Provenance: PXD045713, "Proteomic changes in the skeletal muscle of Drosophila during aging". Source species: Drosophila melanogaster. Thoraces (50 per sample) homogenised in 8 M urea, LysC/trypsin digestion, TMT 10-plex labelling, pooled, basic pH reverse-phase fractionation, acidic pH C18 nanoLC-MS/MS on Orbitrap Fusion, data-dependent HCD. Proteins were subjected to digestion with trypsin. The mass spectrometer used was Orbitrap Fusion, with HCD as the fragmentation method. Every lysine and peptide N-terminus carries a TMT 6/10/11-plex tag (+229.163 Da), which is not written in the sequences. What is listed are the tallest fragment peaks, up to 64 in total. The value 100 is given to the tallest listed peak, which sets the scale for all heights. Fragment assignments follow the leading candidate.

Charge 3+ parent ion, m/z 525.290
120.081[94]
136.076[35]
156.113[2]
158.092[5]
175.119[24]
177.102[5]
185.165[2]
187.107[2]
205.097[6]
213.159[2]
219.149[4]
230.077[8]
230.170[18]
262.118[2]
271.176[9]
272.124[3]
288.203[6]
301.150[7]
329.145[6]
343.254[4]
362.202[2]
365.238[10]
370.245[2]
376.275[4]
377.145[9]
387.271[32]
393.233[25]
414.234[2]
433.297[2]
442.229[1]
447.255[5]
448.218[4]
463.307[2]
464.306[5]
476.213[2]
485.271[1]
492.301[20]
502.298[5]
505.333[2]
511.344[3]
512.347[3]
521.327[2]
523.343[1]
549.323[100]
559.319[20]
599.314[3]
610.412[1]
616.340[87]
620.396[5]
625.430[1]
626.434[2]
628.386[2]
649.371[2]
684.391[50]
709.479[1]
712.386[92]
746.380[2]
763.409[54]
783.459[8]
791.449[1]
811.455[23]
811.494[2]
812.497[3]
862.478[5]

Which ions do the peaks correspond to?
175.119 y(1) +R, 288.203 y(2) +L, 387.271 y(3) +V, 502.298 y(4) +D, 559.319 y(5) +G, 616.340 y(6) +G, 763.409 y(7) +F, 862.478 y(8) +V, 393.233 b(1) +Y, 492.301 b(2) +V, 549.323 b(3) +G, 712.386 b(4) +Y, 811.455 b(5) +V, 158.092 y(1)-NH3, 271.176 y(2)-NH3, 370.245 y(3)-NH3, 485.271 y(4)-NH3, 599.314 y(6)-NH3, 746.380 y(7)-NH3, 365.238 a(1), 464.306 a(2), 521.327 a(3), 684.391 a(4), 783.459 a(5), 177.102 int. FG-CO, 185.165 int. VL-CO, 205.097 int. FG, 213.159 int. VL, 230.077 int. GGD, 262.118 int. FGG, 272.124 int. GDV, 329.145 int. GGDV, 377.145 int. FGGD, 120.081 imm F, 136.076 imm Y, 230.170 cleaved tag

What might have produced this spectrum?
#1 YVGYVFGGDVLR, 0.99

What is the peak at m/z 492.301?
m/z 492.301: b(2), the first 2 residues (YV), charge 1+.